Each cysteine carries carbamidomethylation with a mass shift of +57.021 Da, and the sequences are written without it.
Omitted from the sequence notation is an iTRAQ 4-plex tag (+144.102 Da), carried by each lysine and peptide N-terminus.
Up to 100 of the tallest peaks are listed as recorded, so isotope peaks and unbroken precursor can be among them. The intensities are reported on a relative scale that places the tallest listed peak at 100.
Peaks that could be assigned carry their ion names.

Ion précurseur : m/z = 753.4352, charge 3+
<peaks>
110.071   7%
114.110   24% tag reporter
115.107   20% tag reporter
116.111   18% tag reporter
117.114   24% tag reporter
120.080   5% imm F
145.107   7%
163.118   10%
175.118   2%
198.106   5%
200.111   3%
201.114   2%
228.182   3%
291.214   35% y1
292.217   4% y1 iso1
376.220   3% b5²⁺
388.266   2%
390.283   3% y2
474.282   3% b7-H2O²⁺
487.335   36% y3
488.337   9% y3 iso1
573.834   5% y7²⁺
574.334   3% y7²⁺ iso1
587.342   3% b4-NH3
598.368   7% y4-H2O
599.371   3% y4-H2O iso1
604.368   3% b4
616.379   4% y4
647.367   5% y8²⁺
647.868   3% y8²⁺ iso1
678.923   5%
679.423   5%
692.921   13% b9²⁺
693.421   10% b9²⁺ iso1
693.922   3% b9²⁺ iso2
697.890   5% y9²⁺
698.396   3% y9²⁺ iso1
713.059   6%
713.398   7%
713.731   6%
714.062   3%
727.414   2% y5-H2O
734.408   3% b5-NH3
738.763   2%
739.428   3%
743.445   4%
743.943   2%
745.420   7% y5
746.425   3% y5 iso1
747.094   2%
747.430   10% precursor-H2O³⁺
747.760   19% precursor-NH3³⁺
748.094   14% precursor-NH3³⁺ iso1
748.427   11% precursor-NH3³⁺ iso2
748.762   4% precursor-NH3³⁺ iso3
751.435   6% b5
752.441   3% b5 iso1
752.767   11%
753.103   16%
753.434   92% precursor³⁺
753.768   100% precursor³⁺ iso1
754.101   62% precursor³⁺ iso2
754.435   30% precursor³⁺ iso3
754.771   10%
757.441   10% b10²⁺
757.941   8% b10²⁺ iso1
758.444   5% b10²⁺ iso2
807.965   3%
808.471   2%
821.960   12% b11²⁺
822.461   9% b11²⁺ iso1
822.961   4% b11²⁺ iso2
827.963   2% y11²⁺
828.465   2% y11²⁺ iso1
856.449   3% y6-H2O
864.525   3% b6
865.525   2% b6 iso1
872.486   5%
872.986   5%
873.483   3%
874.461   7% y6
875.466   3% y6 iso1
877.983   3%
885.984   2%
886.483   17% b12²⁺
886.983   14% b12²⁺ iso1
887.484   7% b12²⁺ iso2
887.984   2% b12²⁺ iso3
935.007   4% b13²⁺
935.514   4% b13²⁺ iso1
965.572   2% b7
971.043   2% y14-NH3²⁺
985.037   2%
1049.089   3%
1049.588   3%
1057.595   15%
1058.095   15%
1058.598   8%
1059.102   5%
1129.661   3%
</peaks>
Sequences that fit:
* RGFVFITFKEEEPVK: 0.99
Formula: C99[13C]9H168N23[15N]3O26 | Monoisotopic mass: 2257.2836 Da | Mass error: +0.1 ppm | Bond coverage: 11 of 14 | Species: Homo sapiens | Neutral mass: 2257.284 Da | Order not shown by the fragments: R1-V4

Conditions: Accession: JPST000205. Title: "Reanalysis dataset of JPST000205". Source organism: Homo sapiens. Conditions of this sample: strain: HCT116; material: cells; health: colorectal cancer; itraq mix: metastatic clone (116, 117) vs non-metastatic parent clone (114, 115). The peptides come from proteins digested with trypsin. Source instrument: LTQ Orbitrap Velos.